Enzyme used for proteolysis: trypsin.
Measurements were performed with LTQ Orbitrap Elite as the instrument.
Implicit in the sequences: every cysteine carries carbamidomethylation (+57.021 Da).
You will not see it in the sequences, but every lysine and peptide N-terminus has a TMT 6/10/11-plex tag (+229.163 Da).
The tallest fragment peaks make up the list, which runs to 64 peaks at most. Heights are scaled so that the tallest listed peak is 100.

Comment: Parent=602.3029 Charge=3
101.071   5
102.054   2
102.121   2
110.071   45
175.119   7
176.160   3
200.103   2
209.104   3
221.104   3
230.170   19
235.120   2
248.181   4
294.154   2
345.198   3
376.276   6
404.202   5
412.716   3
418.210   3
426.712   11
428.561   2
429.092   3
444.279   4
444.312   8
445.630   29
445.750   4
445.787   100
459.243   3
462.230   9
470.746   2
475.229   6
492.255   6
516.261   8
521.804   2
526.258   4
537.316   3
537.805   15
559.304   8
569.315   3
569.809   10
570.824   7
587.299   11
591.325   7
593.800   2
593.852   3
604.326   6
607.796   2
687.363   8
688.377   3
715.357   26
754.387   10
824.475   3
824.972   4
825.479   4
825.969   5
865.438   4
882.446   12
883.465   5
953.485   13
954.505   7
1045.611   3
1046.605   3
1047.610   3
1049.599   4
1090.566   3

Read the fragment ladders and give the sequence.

Precursor: m/z 602.3029; charge: 3+; neutral mass: 1803.887 Da.

y-ion series, C-terminus onward, starting at 19.018 (water plus a proton):
y1 175.119: +156.101 = R
y? 492.255: +317.136 = a gap that may be M + W (this step gives no order)
y? 591.325: +99.070 = V
y? 754.387: +163.062 = Y
y? 882.446: +128.059 = Q
y? 953.485: +71.039 = A
From the last y ion to the intact peptide (MH+): 851.41 = residues left unassigned

Beginning at a proton (1.007), read the b ions from the N-terminus:
b1 345.198: +344.191 = D with the terminal +229.16
b? 459.243: +114.045 = a gap consistent with N, or G + G
b? 516.261: +57.018 = G
b? 587.299: +71.038 = A
b? 715.357: +128.058 = Q

b 715.357 plus y 953.485 differs from the neutral mass plus two protons by 137.06 = H

That gives D(114.045 Da)GAQHAQYV(317.136 Da)R; these steps do not settle the rest.

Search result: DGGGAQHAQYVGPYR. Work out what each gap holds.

114.045: GG, 114.043 by calculation
317.136: GPY, 317.138 by calculation
Its calculated mass is 1803.886 Da, and the precursor gives 1803.887.

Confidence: almost certain, 99%
Annotation: 101.07 Imm-Q, 110.07 Imm-H, 175.12 y_1, 230.17 tag ion, 345.20 b_1, 418.21 y_3-NH3, 426.71 b_7 2+, 459.24 b_3, 462.23 b_8 2+, 475.23 y_4-NH3, 492.26 y_4, 516.26 b_4, 526.26 b_9 2+, 559.30 a_5, 587.30 b_5, 591.33 y_5, 607.80 b_10 2+, 687.36 a_6, 715.36 b_6, 754.39 y_6, 882.45 y_7, 953.49 y_8